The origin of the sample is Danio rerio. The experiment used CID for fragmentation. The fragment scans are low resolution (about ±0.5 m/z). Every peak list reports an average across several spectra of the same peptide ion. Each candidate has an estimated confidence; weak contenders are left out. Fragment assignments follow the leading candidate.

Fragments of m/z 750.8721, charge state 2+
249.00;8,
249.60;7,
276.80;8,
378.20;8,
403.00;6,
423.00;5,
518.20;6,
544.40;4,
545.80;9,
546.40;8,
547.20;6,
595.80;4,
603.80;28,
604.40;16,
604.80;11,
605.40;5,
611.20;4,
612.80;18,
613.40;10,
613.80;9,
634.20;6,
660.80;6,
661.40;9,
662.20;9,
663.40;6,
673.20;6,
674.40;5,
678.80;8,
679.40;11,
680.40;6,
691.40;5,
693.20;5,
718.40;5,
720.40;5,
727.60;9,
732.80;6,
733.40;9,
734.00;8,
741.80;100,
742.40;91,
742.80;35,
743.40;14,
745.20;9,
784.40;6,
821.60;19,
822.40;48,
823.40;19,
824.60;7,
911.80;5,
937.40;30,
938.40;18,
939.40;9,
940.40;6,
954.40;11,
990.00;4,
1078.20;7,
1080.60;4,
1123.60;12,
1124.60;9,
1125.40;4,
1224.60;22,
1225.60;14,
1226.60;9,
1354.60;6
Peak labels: {"p-H2O++": 741.80, "y7+": 822.40, "y8+": 937.40, "y10-H2O++": 603.80, "y10+": 1224.60, "y7+ isotope": 823.40, "y10++": 612.80, "y8+ isotope": 938.40, "y10+ isotope": 1225.60, "y9+": 1123.60, "b5+": 679.40, "b5-H2O+": 661.40, "y9+ isotope": 1124.60, "b3+": 378.20, "b4-H2O+": 546.40, "b11+": 1354.60, "b5+ isotope": 680.40, "y5+": 611.20}
Top hit: LYTWDPNSTYIK
Match probability: 0.99
Bonds covered: 6 of 11 | Residues whose order the peaks leave open: L1-Y2, P6-N7, S8-I11